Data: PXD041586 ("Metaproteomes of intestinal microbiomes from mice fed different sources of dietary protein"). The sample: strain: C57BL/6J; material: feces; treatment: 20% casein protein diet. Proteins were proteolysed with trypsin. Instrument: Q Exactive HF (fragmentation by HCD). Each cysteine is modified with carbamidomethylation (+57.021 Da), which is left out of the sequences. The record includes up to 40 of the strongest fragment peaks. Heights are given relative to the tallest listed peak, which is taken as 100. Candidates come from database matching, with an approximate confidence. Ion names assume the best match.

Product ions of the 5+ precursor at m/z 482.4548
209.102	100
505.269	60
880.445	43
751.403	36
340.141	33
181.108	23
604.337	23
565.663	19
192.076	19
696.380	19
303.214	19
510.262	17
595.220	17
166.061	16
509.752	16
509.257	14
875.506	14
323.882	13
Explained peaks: 303.214 [y2]; 505.269 [y4]; 604.337 [y5]; 751.403 [y6]; 880.445 [y7]; 509.257 [y8(2+)]; 565.663 [y14(3+)]; 209.102 [b2]; 340.141 [b3]; 696.380 [b13(2+)]; 510.262 [b14(3+)]; 595.220 [b6-18]; 181.108 [a2]
Candidate peptides:
1. AHMEGSTVVRPLLHEFVSDRK (fairly confident)
PTMs: none | Matched intensity: 85% | Bonds covered: 9 of 20 | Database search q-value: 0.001 | From protein: Sucrase-isomaltase, intestinal (Mgam, A0A571BF69)